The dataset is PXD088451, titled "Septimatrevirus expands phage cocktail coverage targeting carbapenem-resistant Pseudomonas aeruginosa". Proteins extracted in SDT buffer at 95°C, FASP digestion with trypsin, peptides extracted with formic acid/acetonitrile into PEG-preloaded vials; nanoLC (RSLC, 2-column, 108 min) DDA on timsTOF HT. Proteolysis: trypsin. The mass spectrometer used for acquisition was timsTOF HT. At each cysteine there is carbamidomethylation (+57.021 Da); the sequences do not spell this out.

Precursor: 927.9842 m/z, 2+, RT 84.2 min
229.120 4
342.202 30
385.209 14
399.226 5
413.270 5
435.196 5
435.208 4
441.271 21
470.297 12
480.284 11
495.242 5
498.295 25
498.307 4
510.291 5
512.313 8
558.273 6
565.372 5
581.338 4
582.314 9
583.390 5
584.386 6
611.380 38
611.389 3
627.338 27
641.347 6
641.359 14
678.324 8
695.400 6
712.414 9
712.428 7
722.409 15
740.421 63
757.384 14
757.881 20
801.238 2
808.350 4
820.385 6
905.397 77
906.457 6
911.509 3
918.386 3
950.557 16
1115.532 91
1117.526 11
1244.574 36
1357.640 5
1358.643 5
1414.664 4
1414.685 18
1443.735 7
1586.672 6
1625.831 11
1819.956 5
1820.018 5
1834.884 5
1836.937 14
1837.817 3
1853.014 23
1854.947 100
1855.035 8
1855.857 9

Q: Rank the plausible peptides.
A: IDLVGLEPLPGQGMEMR
Probability correct: 99%
Other possibilities: -

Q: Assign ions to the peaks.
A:
m/z 1854.95: precursor
m/z 1115.53: y10
m/z 905.40: y8
m/z 740.42: b7
m/z 611.38: b6
m/z 1244.57: y11
m/z 342.20: b3
m/z 498.30: b5
m/z 441.27: b4
m/z 757.88: y14++ isotope
m/z 1414.69: y13
m/z 950.56: b9
m/z 722.41: b7-H2O
m/z 385.21: DLVG internal
m/z 757.38: y14++
m/z 470.30: a5
m/z 480.28: b5-H2O
m/z 712.43: a7
m/z 558.27: y10++
m/z 1358.64: y12 isotope
m/z 435.20: y3
m/z 399.23: VGLE internal
m/z 1357.64: y12
m/z 229.12: b2
m/z 808.35: y7

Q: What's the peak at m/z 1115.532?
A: The peak at m/z 1115.532 belongs to y10, i.e. the last 10 residues (PLPGQGMEMR), charge 1+.

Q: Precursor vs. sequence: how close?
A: The error is +8.6 ppm, given a calculated m/z of 927.9762.

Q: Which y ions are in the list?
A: y3, y7, y8, y10, y11, y12, y13 and y14.